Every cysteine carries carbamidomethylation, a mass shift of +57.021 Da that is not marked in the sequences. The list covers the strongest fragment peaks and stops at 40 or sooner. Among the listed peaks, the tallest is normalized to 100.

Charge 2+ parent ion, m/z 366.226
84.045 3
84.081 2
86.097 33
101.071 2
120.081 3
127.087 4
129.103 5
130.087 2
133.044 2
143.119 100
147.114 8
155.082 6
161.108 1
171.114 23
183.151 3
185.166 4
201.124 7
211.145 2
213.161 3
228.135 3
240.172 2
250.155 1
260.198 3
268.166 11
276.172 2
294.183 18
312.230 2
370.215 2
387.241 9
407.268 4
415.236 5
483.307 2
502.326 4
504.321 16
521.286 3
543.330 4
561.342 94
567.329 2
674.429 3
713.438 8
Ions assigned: 84.081 -> K-NH3 immonium, 86.097 -> L/I immonium, 120.081 -> F immonium, 127.087 -> int. GP-CO, 129.103 -> y1-H2O, 130.087 -> y1-NH3, 143.119 -> a2, 147.114 -> y1, 155.082 -> int. GP, 171.114 -> b2, 183.151 -> int. PL-CO, 211.145 -> int. PL, 228.135 -> b3, 268.166 -> int. LGP, 276.172 -> y2-H2O, 294.183 -> y2, 407.268 -> y3, 415.236 -> int. GPLF, 504.321 -> y4, 561.342 -> y5, 567.329 -> b6-H2O, 674.429 -> y6
Top candidate: GLGPLFK
Chance of being right: 99%
Mods: none
Chemical formula: C36H58N8O8
Theoretical neutral mass: 730.4378 Da
Matched intensity: 85%
Observed mass: 730.437 Da

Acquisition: The biological material was derived from Homo sapiens. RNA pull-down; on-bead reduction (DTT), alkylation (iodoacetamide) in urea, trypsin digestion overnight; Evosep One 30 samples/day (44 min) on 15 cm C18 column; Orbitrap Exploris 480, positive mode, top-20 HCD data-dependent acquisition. Protein cleavage by trypsin. MS instrument: Orbitrap Exploris 480. Charge deconvolution was applied to those fragments whose charge was readable.